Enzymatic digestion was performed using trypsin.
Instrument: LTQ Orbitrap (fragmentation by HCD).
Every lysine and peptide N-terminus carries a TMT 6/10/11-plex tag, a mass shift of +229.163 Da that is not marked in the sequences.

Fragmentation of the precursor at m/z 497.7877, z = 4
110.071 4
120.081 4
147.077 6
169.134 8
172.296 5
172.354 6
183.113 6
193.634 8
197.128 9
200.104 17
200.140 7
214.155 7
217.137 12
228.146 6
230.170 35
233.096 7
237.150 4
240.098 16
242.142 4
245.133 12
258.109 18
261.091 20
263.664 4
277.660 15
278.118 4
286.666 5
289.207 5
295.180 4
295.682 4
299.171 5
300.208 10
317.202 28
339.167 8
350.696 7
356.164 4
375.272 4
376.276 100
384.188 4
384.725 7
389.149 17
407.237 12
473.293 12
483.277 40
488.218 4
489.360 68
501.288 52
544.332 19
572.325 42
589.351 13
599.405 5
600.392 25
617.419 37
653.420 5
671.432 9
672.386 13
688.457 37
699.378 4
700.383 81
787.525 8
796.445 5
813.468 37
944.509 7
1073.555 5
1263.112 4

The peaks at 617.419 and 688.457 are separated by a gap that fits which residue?
It works out to 71.038, which fits alanine (A) (residue mass 71.037).

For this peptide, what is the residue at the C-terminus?
It is lysine (K).

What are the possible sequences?
SPSAQLMEQVAQLK
Certainty: 0.99
Runners-up: none

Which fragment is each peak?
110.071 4 unassigned
120.081 4 unassigned
147.077 6 unassigned
169.134 8 unassigned
172.296 5 unassigned
172.354 6 unassigned
183.113 6 unassigned
193.634 8 unassigned
197.128 9 unassigned
200.104 17 internal-AQ
200.140 7 unassigned
214.155 7 unassigned
217.137 12 internal-LM-CO
228.146 6 unassigned
230.170 35 tag ion
233.096 7 internal-ME-CO
237.150 4 unassigned
240.098 16 internal-EQ-H2O
242.142 4 unassigned
245.133 12 internal-LM
258.109 18 internal-EQ
261.091 20 internal-ME
263.664 4 unassigned
277.660 15 unassigned
278.118 4 unassigned
286.666 5 unassigned
289.207 5 a1
295.180 4 unassigned
295.682 4 unassigned
299.171 5 internal-QVA
300.208 10 unassigned
317.202 28 b1
339.167 8 unassigned
350.696 7 unassigned
356.164 4 unassigned
375.272 4 unassigned
376.276 100 y1
384.188 4 internal-PSAQ
384.725 7 unassigned
389.149 17 internal-MEQ
407.237 12 unassigned
473.293 12 a3
483.277 40 b3-H2O
488.218 4 internal-MEQV
489.360 68 y2
501.288 52 b3
544.332 19 a4
572.325 42 b4
589.351 13 unassigned
599.405 5 y3-H2O
600.392 25 y3-NH3
617.419 37 y3
653.420 5 unassigned
671.432 9 y4-NH3
672.386 13 a5
688.457 37 y4
699.378 4 unassigned
700.383 81 b5
787.525 8 y5
796.445 5 b6-NH3
813.468 37 b6
944.509 7 b7
1073.555 5 b8
1263.112 4 unassigned

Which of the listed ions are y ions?
y1, y2, y3, y4 and y5.